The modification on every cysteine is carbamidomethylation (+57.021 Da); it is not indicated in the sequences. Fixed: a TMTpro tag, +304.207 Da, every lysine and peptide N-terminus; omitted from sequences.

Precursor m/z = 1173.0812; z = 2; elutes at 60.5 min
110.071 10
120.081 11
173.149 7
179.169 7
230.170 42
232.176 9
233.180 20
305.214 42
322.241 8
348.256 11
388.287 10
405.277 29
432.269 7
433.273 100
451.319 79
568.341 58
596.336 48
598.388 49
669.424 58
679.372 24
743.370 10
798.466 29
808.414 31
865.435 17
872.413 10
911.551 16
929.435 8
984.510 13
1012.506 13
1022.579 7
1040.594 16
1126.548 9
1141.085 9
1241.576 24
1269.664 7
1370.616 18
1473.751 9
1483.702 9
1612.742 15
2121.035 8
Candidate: QYM[Oxidation]EGFNDELEAFK
Match confidence: very strong
PTMs: oxidation on M3
Formula: C93[13C]14H159N19[15N]4O33S
Theoretical neutral mass: 2344.1542 Da
Explained intensity: 83%
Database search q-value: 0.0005
Protein: Hsp90 co-chaperone Cdc37 (CDC37, Q16543)
Position in protein: 247-260
Organism: Homo sapiens
Stretches of unproven order: N7-D8
Annotation:
- 120.081: immonium F
- 305.214: whole tag
- 405.277: a1
- 433.273: b1
- 451.319: y1
- 568.341: a2
- 596.336: b2
- 598.388: y2
- 669.424: y3
- 679.372: b3-CH4SO
- 743.370: b3
- 798.466: y4
- 808.414: b4-CH4SO
- 865.435: b5-CH4SO
- 872.413: b4
- 911.551: y5
- 929.435: b5
- 1012.506: b6-CH4SO
- 1022.579: y6-H2O
- 1040.594: y6
- 1126.548: b7-CH4SO
- 1141.085: precursor-CH4SO(2+)
- 1241.576: b8-CH4SO
- 1269.664: y8
- 1370.616: b9-CH4SO
- 1473.751: y10
- 1483.702: b10-CH4SO
- 1612.742: b11-CH4SO

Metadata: This sample is of Homo sapiens origin. Recorded for this sample: strain: PC3; fraction: 8. Digestion: trypsin. Acquisition details: instrument Q Exactive, fragmentation HCD.